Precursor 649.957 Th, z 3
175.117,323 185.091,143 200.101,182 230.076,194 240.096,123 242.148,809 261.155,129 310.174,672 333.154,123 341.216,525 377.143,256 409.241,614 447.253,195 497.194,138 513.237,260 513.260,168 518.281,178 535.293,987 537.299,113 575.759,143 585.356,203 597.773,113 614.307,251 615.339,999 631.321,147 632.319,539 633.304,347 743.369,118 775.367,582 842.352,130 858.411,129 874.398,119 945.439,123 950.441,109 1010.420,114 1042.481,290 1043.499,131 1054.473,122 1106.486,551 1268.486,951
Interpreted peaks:
200.101,b2
240.096,b3-NH3
447.253,y5
518.281,y6
615.339,y7
775.367,y8
842.352,b8
858.411,y9-CH4SO
945.439,y10-CH4SO
1042.481,y11-CH4SO
1106.486,y11
First choice: AQGAQEQEPSM[Oxidation]C[Carbamidomethyl]PAGGSVK
Confidence: probable
Theoretical neutral mass: 1946.8462 Da | Intensity explained: 28% | Bond coverage: 6 of 18 | Neutral mass: 1946.849 Da

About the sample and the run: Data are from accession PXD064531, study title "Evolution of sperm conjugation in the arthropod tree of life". Experimental condition: organism: Cuerna striata; material: spermatostyles (pooled from several males); extract: SDS-PAGE gel slice, in-gel tryptic digest; fraction: gel slice 2. Proteolytic enzyme: trypsin. The data come from Orbitrap Fusion Lumos.